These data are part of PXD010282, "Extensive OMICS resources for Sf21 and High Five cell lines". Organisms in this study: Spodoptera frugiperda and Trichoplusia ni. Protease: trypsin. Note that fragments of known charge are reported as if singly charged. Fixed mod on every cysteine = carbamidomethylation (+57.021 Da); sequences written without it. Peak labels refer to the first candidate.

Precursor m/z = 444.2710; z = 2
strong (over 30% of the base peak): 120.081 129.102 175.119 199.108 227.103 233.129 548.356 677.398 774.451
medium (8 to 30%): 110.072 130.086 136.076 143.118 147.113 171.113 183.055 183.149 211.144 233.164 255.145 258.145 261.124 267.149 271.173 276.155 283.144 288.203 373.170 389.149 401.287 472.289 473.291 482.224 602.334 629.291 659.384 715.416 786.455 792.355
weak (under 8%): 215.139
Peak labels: Imm-F = 120.08, y1+ = 175.12, a2+ = 183.15, int(PE-CO) = 199.11, b2+ = 211.14, int(PE) = 227.10, y2-NH3+ = 271.17, y2+ = 288.20, y3+ = 401.29, y4+ = 548.36, y5-H2O+ = 659.38, y5+ = 677.40, y6+ = 774.45
Call: LPEFIIR (confident)
Modified residues: none; Monoisotopic mass: 886.5276 Da; Precursor error: -0.2 ppm; Bond coverage: 6 of 6